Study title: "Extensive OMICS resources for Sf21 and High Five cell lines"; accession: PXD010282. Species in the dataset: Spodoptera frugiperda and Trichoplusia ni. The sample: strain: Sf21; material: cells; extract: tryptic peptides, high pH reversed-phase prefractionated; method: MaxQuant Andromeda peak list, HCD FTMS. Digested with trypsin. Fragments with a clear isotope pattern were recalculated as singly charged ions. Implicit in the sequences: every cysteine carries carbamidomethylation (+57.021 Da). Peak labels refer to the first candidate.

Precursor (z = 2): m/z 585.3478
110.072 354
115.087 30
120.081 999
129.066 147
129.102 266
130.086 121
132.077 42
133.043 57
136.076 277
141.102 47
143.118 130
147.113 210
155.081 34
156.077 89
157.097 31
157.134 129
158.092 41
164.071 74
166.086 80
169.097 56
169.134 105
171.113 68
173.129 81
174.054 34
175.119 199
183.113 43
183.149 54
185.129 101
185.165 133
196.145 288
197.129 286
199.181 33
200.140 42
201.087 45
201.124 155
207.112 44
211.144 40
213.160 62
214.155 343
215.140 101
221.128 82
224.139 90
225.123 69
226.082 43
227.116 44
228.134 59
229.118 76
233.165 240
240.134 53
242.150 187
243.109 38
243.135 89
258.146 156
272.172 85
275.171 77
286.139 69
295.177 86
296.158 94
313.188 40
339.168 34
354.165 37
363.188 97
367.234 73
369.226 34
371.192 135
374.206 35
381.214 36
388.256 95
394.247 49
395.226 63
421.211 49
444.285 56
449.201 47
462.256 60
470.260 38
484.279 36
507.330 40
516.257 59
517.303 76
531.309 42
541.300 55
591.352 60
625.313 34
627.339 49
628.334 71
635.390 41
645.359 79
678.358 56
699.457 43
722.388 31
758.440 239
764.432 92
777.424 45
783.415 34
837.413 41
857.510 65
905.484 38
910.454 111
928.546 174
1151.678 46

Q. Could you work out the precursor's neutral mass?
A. Neutral mass = 2 × (m/z − 1.00728) = 1168.681 Da.

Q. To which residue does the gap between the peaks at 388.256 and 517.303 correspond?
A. The match is glutamate (E): gap 129.047, residue mass 129.043.

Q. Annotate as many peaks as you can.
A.
* 147.11 = y1
* 275.17 = y2
* 388.26 = y3
* 517.30 = y4
* 645.36 = y5
* 758.44 = y6
* 857.51 = y7
* 928.55 = y8
* 242.15 = b2
* 313.19 = b3
* 129.10 = y1-H2O
* 130.09 = y1-NH3
* 258.15 = y2-NH3
* 628.33 = y5-NH3
* 224.14 = b2-H2O
* 225.12 = b2-NH3
* 295.18 = b3-H2O
* 296.16 = b3-NH3
* 394.25 = b4-H2O
* 395.23 = b4-NH3
* 507.33 = b5-H2O
* 635.39 = b6-H2O
* 764.43 = b7-H2O
* 214.16 = a2
* 371.19 = internal LQE
* 470.26 = internal VLQE
* 484.28 = internal LQEL

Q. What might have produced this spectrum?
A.
* QIAVLQELQK (prob. 0.99)